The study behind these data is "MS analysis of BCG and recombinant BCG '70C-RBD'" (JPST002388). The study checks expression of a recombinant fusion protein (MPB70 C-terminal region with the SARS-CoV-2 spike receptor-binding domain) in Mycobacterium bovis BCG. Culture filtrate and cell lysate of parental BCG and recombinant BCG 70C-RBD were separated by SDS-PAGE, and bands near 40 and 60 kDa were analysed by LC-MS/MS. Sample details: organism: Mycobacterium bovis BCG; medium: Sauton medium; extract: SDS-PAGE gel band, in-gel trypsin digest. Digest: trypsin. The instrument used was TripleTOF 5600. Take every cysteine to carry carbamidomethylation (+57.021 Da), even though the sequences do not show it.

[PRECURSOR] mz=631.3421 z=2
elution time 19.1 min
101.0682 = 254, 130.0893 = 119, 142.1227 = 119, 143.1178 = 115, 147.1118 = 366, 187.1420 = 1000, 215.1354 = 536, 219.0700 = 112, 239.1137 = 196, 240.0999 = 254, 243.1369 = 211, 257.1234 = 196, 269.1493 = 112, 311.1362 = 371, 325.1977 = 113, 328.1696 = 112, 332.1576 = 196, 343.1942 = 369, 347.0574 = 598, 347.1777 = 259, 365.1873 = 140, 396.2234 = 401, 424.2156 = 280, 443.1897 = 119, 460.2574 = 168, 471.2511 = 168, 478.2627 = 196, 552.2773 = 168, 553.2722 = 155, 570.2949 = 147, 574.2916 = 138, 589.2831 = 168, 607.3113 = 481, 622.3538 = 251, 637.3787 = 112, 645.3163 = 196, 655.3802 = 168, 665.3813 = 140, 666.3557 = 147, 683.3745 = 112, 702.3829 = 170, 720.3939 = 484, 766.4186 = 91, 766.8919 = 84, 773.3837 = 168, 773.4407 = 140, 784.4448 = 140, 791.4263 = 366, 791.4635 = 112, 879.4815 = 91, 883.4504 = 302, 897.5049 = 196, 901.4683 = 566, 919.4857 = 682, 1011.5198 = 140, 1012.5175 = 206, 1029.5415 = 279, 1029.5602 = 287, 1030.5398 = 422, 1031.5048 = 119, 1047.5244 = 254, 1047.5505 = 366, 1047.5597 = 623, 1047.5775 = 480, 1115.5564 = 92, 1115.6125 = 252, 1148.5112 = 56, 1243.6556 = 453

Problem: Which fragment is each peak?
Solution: 147.1118 is y1 +K; 365.1873 is y2 +W[Dioxidation]; 478.2627 is y3 +L; 607.3113 is y4 +E; 720.3939 is y5 +I; 791.4263 is y6 +A; 396.2234 is y6 2+; 919.4857 is y7 +Q; 460.2574 is y7 2+; 1047.5505 is y8 +Q; 215.1354 is b2 +TI; 343.1942 is b3 +Q; 471.2511 is b4 +Q; 655.3802 is b6 +AI; 784.4448 is b7 +E; 897.5049 is b8 +L; 1115.5564 is b9 +W[Dioxidation]; 130.0893 is y1-NH3; 347.1777 is y2-H2O; 589.2831 is y4-H2O; 702.3829 is y5-H2O; 773.4407 is y6-H2O; 901.4683 is y7-H2O; 1029.5415 is y8-H2O; 1030.5398 is y8-NH3; 325.1977 is b3-H2O; 637.3787 is b6-H2O; 766.4186 is b7-H2O; 879.4815 is b8-H2O; 187.1420 is a2; 622.3538 is precursor-H2O 2+; 243.1369 is int(IE); 257.1234 is int(QQ); 332.1576 is int(LW[Dioxidation]); 574.2916 is int(IELW[Dioxidation]); 101.0682 is imm Q

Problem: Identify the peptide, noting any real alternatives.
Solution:
* TIQQAIELW[Dioxidation]K | fairly confident, 90%

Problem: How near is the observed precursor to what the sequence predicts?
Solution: The computed m/z is 631.3430; the error is therefore -1.4 ppm.

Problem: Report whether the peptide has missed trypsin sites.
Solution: No, none.